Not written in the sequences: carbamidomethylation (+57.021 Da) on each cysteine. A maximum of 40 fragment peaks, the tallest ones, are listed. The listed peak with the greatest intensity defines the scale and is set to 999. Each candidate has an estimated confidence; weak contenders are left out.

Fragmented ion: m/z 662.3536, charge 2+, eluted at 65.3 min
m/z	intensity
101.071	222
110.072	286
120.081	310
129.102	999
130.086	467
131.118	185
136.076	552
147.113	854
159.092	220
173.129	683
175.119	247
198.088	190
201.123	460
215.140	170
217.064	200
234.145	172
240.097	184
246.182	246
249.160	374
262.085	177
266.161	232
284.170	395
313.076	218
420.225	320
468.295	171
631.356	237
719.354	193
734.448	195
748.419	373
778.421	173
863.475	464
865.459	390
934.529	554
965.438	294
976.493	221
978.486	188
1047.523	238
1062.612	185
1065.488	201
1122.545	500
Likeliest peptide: M[Oxidation]NKAEFVELVK - very high
Elemental formula: C59H98N14O18S
Monoisotopic mass: 1322.6904 Da
Precursor error: +1.7 ppm
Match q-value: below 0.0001
Source protein: DNA-binding protein HU (hup, A0AAI8QHU3)
Protein positions: 1-11
Taxon: Helicobacter cinaedi
Residues whose order the peaks leave open: M1-N2, F6-E8
Fragment matches:
101.071	222	n/a
110.072	286	n/a
120.081	310	F immonium
129.102	999	y1-H2O
130.086	467	y1-NH3
131.118	185	n/a
136.076	552	n/a
147.113	854	y1
159.092	220	n/a
173.129	683	n/a
175.119	247	n/a
198.088	190	b2-CH4SO
201.123	460	n/a
215.140	170	n/a
217.064	200	n/a
234.145	172	n/a
240.097	184	n/a
246.182	246	y2
249.160	374	n/a
262.085	177	b2
266.161	232	n/a
284.170	395	n/a
313.076	218	n/a
420.225	320	n/a
468.295	171	n/a
631.356	237	n/a
719.354	193	n/a
734.448	195	y6
748.419	373	n/a
778.421	173	n/a
863.475	464	y7
865.459	390	n/a
934.529	554	y8
965.438	294	b8
976.493	221	n/a
978.486	188	n/a
1047.523	238	n/a
1062.612	185	y9
1065.488	201	n/a
1122.545	500	n/a

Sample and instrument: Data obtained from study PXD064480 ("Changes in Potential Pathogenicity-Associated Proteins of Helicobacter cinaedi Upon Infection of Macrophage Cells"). The sample material stems from Helicobacter cinaedi CCUG 18818 = ATCC BAA-847. For digestion, trypsin was used. Instrument: Q Exactive HF.